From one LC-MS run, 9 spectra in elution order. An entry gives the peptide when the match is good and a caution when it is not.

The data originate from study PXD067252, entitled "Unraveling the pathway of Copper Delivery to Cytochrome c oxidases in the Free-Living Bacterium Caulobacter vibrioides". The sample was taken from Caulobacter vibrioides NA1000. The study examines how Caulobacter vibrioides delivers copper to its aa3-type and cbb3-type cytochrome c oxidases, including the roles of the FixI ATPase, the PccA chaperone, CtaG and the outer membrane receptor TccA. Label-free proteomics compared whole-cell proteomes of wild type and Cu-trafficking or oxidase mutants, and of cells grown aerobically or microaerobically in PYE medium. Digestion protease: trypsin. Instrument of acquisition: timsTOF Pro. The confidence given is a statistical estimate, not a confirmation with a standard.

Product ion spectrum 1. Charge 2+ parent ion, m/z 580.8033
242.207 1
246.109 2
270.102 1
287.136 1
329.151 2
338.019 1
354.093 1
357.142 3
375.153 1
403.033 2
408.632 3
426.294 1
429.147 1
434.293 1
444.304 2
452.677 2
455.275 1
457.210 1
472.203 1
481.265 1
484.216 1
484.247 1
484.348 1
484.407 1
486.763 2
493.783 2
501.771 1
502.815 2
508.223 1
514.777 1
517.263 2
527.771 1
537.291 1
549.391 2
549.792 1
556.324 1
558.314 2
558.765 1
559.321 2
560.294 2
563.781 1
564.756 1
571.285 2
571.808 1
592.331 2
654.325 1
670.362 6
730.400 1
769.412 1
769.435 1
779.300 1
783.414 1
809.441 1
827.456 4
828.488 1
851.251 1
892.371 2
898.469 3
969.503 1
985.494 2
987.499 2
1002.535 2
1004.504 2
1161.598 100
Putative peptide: SASEVQDLRR (good, 90%)
Mass error: -2.2 ppm
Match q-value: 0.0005
Residues the ladder does not order: V5-D7, L8-R10
Identified fragments:
242.207 1 ?
246.109 2 b3
270.102 1 ?
287.136 1 ?
329.151 2 ?
338.019 1 ?
354.093 1 ?
357.142 3 b4-H2O
375.153 1 b4
403.033 2 ?
408.632 3 ?
426.294 1 y3-H2O
429.147 1 ?
434.293 1 ?
444.304 2 y3
452.677 2 ?
455.275 1 ?
457.210 1 ?
472.203 1 ?
481.265 1 ?
484.216 1 ?
484.247 1 ?
484.348 1 ?
484.407 1 ?
486.763 2 ?
493.783 2 ?
501.771 1 y8²⁺
502.815 2 ?
508.223 1 ?
514.777 1 ?
517.263 2 ?
527.771 1 ?
537.291 1 y9²⁺
549.391 2 ?
549.792 1 ?
556.324 1 ?
558.314 2 ?
558.765 1 ?
559.321 2 ?
560.294 2 ?
563.781 1 ?
564.756 1 ?
571.285 2 ?
571.808 1 ?
592.331 2 ?
654.325 1 ?
670.362 6 y5-NH3
730.400 1 ?
769.412 1 ?
769.435 1 y6-NH3
779.300 1 ?
783.414 1 ?
809.441 1 ?
827.456 4 ?
828.488 1 ?
851.251 1 ?
892.371 2 ?
898.469 3 y7-NH3
969.503 1 ?
985.494 2 ?
987.499 2 ?
1002.535 2 y8
1004.504 2 ?
1161.598 100 ?

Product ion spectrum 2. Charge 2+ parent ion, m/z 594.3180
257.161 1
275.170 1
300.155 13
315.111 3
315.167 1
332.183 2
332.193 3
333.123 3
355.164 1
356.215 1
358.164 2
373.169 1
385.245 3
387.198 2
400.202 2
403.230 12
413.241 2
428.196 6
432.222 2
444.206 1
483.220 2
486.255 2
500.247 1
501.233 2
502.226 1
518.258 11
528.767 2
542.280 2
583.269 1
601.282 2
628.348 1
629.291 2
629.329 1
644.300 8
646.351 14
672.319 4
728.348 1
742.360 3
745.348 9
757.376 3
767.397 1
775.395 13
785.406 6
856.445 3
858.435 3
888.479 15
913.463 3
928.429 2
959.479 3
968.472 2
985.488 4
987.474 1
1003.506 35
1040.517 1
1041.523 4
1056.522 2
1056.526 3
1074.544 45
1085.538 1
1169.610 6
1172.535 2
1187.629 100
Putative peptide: IADLEKDAGQK (firm, 99%)
Mass error: +1.8 ppm
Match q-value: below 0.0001
Residues the ladder does not order: none
Identified fragments:
257.161 1 y2-H2O
275.170 1 y2
300.155 13 b3
315.111 3 ?
315.167 1 y3-NH3
332.183 2 ?
332.193 3 y3
333.123 3 ?
355.164 1 internal-EKD-H2O
356.215 1 ?
358.164 2 internal-DLE
373.169 1 internal-EKD
385.245 3 a4
387.198 2 ?
400.202 2 ?
403.230 12 y4
413.241 2 b4
428.196 6 ?
432.222 2 ?
444.206 1 internal-EKDA
483.220 2 ?
486.255 2 internal-DLEK
500.247 1 y5-H2O
501.233 2 y5-NH3
502.226 1 ?
518.258 11 y5
528.767 2 y10-H2O²⁺
542.280 2 b5
583.269 1 ?
601.282 2 ?
628.348 1 y6-H2O
629.291 2 ?
629.329 1 y6-NH3
644.300 8 ?
646.351 14 y6
672.319 4 ?
728.348 1 ?
742.360 3 ?
745.348 9 ?
757.376 3 ?
767.397 1 b7-H2O
775.395 13 y7
785.406 6 b7
856.445 3 b8
858.435 3 ?
888.479 15 y8
913.463 3 b9
928.429 2 ?
959.479 3 ?
968.472 2 ?
985.488 4 y9-H2O
987.474 1 ?
1003.506 35 y9
1040.517 1 ?
1041.523 4 b10
1056.522 2 ?
1056.526 3 y10-H2O
1074.544 45 y10
1085.538 1 ?
1169.610 6 ?
1172.535 2 ?
1187.629 100 prec

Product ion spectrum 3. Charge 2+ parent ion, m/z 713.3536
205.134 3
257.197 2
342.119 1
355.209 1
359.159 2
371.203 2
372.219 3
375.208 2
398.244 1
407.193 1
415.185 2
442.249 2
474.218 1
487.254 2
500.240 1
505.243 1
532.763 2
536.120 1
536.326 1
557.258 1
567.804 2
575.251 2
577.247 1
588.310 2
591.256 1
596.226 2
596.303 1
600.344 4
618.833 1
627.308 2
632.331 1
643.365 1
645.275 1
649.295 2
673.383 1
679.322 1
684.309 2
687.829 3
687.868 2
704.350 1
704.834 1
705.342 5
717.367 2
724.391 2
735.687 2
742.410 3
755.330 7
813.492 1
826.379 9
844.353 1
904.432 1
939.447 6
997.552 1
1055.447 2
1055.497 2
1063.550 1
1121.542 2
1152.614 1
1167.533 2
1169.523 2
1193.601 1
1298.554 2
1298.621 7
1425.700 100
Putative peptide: KKDDLAAAC(cam)FMR (firm, 99%)
Mass error: +1.5 ppm
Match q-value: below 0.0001
Residues the ladder does not order: A8-R12
Identified fragments:
205.134 3 ?
257.197 2 b2
342.119 1 ?
355.209 1 ?
359.159 2 internal-KDD
371.203 2 ?
372.219 3 b3
375.208 2 ?
398.244 1 ?
407.193 1 ?
415.185 2 internal-DDLA
442.249 2 ?
474.218 1 ?
487.254 2 b4
500.240 1 ?
505.243 1 ?
532.763 2 ?
536.120 1 ?
536.326 1 ?
557.258 1 ?
567.804 2 ?
575.251 2 ?
577.247 1 ?
588.310 2 ?
591.256 1 ?
596.226 2 y4-NH3
596.303 1 ?
600.344 4 b5
618.833 1 ?
627.308 2 ?
632.331 1 ?
643.365 1 ?
645.275 1 ?
649.295 2 y11²⁺
673.383 1 ?
679.322 1 ?
684.309 2 y5
687.829 3 ?
687.868 2 ?
704.350 1 prec-H2O²⁺
704.834 1 prec-NH3²⁺
705.342 5 ?
717.367 2 ?
724.391 2 b7-H2O
735.687 2 ?
742.410 3 b7
755.330 7 y6
813.492 1 ?
826.379 9 y7
844.353 1 ?
904.432 1 ?
939.447 6 y8
997.552 1 ?
1055.447 2 ?
1055.497 2 ?
1063.550 1 ?
1121.542 2 ?
1152.614 1 ?
1167.533 2 ?
1169.523 2 y10
1193.601 1 ?
1298.554 2 ?
1298.621 7 ?
1425.700 100 prec

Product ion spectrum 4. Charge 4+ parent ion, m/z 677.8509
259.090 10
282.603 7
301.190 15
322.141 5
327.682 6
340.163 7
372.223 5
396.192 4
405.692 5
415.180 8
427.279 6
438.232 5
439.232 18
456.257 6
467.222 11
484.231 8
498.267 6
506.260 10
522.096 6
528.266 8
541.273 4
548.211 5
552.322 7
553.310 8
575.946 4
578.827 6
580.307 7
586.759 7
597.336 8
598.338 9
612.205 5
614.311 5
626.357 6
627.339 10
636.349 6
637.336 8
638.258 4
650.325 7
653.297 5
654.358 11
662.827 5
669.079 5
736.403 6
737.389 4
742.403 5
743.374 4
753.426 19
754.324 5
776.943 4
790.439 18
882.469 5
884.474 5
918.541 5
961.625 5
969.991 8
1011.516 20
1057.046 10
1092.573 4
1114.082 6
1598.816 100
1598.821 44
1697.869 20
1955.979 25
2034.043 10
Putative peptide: VGGGNVIGVEEVPESETHKYGVVAPGK (good, 90%)
Mass error: -2.7 ppm
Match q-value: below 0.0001
Residues the ladder does not order: V1-I7, P13-E16, T17-H18, Y20-V23, P25-K27
Identified fragments:
259.090 10 ?
282.603 7 ?
301.190 15 y3
322.141 5 ?
327.682 6 ?
340.163 7 ?
372.223 5 y4
396.192 4 ?
405.692 5 ?
415.180 8 internal-GVEE
427.279 6 ?
438.232 5 ?
439.232 18 ?
456.257 6 ?
467.222 11 b6-NH3
484.231 8 ?
498.267 6 ?
506.260 10 ?
522.096 6 ?
528.266 8 ?
541.273 4 ?
548.211 5 ?
552.322 7 ?
553.310 8 ?
575.946 4 ?
578.827 6 y11²⁺
580.307 7 b7-NH3
586.759 7 ?
597.336 8 b7
598.338 9 ?
612.205 5 ?
614.311 5 ?
626.357 6 ?
627.339 10 ?
636.349 6 b8-H2O
637.336 8 b8-NH3
638.258 4 ?
650.325 7 ?
653.297 5 ?
654.358 11 b8
662.827 5 ?
669.079 5 ?
736.403 6 b9-NH3
737.389 4 ?
742.403 5 ?
743.374 4 ?
753.426 19 b9
754.324 5 ?
776.943 4 ?
790.439 18 y8
882.469 5 b10
884.474 5 ?
918.541 5 y9
961.625 5 ?
969.991 8 ?
1011.516 20 b11
1057.046 10 ?
1092.573 4 b12-H2O
1114.082 6 ?
1598.816 100 y15
1598.821 44 ?
1697.869 20 ?
1955.979 25 y18
2034.043 10 ?

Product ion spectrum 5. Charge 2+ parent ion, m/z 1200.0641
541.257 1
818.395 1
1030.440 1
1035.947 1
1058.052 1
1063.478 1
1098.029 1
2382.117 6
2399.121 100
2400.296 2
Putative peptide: HANFAGTFPTGGVLAVAGDDHGC(cam)K (tentative, 60%)
Identified fragments:
541.257 1 b5
818.395 1 ?
1030.440 1 ?
1035.947 1 ?
1058.052 1 ?
1063.478 1 ?
1098.029 1 ?
2382.117 6 ?
2399.121 100 prec
2400.296 2 ?

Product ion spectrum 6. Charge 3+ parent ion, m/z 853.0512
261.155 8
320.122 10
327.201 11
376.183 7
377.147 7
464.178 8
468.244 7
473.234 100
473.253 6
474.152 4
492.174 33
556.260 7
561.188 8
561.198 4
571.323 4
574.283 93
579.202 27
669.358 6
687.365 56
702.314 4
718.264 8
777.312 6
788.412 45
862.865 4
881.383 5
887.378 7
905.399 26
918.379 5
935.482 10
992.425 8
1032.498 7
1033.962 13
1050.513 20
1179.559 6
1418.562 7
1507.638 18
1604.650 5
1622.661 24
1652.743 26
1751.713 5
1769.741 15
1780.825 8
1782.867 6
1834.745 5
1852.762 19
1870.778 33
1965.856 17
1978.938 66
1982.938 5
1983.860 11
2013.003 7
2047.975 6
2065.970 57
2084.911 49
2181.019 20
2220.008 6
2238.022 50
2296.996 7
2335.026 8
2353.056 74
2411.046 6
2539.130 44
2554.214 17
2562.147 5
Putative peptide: GFDGDSPTKPFGGDEDFTITPDNK (firm, 99%)
Mass error: +1.0 ppm
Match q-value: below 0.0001
Residues the ladder does not order: G1-F2, P7-T8, P10-D14
Identified fragments:
261.155 8 y2
320.122 10 b3
327.201 11 internal-PTK
376.183 7 y3
377.147 7 b4
464.178 8 a5
468.244 7 y8²⁺
473.234 100 y4
473.253 6 ?
474.152 4 ?
492.174 33 b5
556.260 7 ?
561.188 8 ?
561.198 4 b6-H2O
571.323 4 internal-PTKPF
574.283 93 y5
579.202 27 b6
669.358 6 y6-H2O
687.365 56 y6
702.314 4 ?
718.264 8 ?
777.312 6 b8
788.412 45 y7
862.865 4 ?
881.383 5 ?
887.378 7 b9-H2O
905.399 26 b9
918.379 5 ?
935.482 10 y8
992.425 8 b19²⁺
1032.498 7 y9-H2O
1033.962 13 b20-H2O²⁺
1050.513 20 y9
1179.559 6 y10
1418.562 7 ?
1507.638 18 b15
1604.650 5 b16-H2O
1622.661 24 b16
1652.743 26 y15
1751.713 5 b17-H2O
1769.741 15 b17
1780.825 8 y16
1782.867 6 ?
1834.745 5 ?
1852.762 19 b18-H2O
1870.778 33 b18
1965.856 17 b19-H2O
1978.938 66 y18
1982.938 5 ?
1983.860 11 b19
2013.003 7 ?
2047.975 6 y19-H2O
2065.970 57 y19
2084.911 49 b20
2181.019 20 y20
2220.008 6 y21-H2O
2238.022 50 y21
2296.996 7 b22
2335.026 8 y22-H2O
2353.056 74 y22
2411.046 6 b23
2539.130 44 ?
2554.214 17 ?
2562.147 5 ?

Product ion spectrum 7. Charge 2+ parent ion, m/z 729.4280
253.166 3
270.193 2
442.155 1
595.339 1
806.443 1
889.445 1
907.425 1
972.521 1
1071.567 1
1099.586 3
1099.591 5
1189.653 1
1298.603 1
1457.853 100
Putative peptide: LRPTEFVEVVIR (good, 90%)
Mass error: +0.9 ppm
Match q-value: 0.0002
Residues the ladder does not order: L1-R2, P3-E8, V10-R12
Identified fragments:
253.166 3 b2-NH3
270.193 2 b2
442.155 1 ?
595.339 1 ?
806.443 1 ?
889.445 1 ?
907.425 1 ?
972.521 1 b8
1071.567 1 b9
1099.586 3 ?
1099.591 5 ?
1189.653 1 ?
1298.603 1 ?
1457.853 100 prec

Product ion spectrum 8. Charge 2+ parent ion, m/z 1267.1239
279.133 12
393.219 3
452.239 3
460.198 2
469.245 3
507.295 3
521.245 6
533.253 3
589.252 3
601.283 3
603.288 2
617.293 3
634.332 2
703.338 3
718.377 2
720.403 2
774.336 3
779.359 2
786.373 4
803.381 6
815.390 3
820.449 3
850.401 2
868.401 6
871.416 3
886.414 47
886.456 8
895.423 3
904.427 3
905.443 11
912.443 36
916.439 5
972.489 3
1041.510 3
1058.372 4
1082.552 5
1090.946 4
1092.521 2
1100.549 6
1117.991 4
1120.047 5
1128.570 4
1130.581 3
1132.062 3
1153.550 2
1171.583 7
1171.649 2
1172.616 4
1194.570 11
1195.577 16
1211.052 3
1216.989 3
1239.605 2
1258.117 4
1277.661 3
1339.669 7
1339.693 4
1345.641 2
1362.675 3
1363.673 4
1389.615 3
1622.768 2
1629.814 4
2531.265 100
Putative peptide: AASELETTTPVAPAPGQPPPDNLPY (good, 90%)
Mass error: -2.0 ppm
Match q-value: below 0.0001
Residues the ladder does not order: A1-E6, P10-V11, P13-A14, P15-Q17, P19-L23, P24-Y25
Identified fragments:
279.133 12 y2
393.219 3 ?
452.239 3 ?
460.198 2 ?
469.245 3 ?
507.295 3 ?
521.245 6 ?
533.253 3 ?
589.252 3 ?
601.283 3 b6
603.288 2 y5-H2O
617.293 3 ?
634.332 2 ?
703.338 3 ?
718.377 2 ?
720.403 2 ?
774.336 3 ?
779.359 2 ?
786.373 4 ?
803.381 6 b8
815.390 3 y7
820.449 3 ?
850.401 2 ?
868.401 6 ?
871.416 3 ?
886.414 47 b9-H2O
886.456 8 ?
895.423 3 y8-NH3
904.427 3 b9
905.443 11 ?
912.443 36 y8
916.439 5 ?
972.489 3 ?
1041.510 3 ?
1058.372 4 ?
1082.552 5 b11-H2O
1090.946 4 ?
1092.521 2 ?
1100.549 6 b11
1117.991 4 ?
1120.047 5 ?
1128.570 4 ?
1130.581 3 ?
1132.062 3 ?
1153.550 2 ?
1171.583 7 b12
1171.649 2 ?
1172.616 4 ?
1194.570 11 y11
1195.577 16 y11 iso1
1211.052 3 ?
1216.989 3 ?
1239.605 2 ?
1258.117 4 prec-H2O²⁺
1277.661 3 ?
1339.669 7 b14
1339.693 4 ?
1345.641 2 y13-NH3
1362.675 3 y13
1363.673 4 y13 iso1
1389.615 3 ?
1622.768 2 ?
1629.814 4 y16
2531.265 100 ?

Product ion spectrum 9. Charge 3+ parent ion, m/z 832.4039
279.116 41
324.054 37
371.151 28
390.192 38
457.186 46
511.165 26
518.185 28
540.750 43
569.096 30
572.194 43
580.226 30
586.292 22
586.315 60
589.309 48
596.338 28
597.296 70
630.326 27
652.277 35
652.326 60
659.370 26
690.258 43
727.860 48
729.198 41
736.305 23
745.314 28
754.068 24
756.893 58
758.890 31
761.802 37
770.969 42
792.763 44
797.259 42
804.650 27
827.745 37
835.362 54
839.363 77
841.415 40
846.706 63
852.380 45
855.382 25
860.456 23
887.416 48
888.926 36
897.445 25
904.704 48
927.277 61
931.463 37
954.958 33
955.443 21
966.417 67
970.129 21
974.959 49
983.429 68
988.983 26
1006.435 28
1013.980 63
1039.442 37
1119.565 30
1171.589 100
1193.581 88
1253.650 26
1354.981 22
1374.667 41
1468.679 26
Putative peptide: QNYEAFVMPLMPGTQEVAVDQK (good, 90%)
Mass error: +1.1 ppm
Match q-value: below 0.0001
Residues the ladder does not order: Q1-V7, P9-L10, P12-E16, V17-V19, D20-K22
Identified fragments:
279.116 41 ?
324.054 37 ?
371.151 28 ?
390.192 38 y3
457.186 46 ?
511.165 26 ?
518.185 28 b4-NH3
540.750 43 ?
569.096 30 ?
572.194 43 ?
580.226 30 ?
586.292 22 y11²⁺
586.315 60 ?
589.309 48 ?
596.338 28 ?
597.296 70 ?
630.326 27 ?
652.277 35 ?
652.326 60 ?
659.370 26 y6
690.258 43 ?
727.860 48 ?
729.198 41 ?
736.305 23 b6-NH3
745.314 28 ?
754.068 24 ?
756.893 58 y14²⁺
758.890 31 ?
761.802 37 ?
770.969 42 ?
792.763 44 ?
797.259 42 ?
804.650 27 ?
827.745 37 ?
835.362 54 b7-NH3
839.363 77 ?
841.415 40 ?
846.706 63 ?
852.380 45 b7
855.382 25 ?
860.456 23 ?
887.416 48 ?
888.926 36 ?
897.445 25 ?
904.704 48 ?
927.277 61 ?
931.463 37 ?
954.958 33 ?
955.443 21 ?
966.417 67 b8-NH3
970.129 21 ?
974.959 49 ?
983.429 68 b8
988.983 26 ?
1006.435 28 ?
1013.980 63 ?
1039.442 37 ?
1119.565 30 ?
1171.589 100 y11
1193.581 88 b10
1253.650 26 ?
1354.981 22 ?
1374.667 41 ?
1468.679 26 ?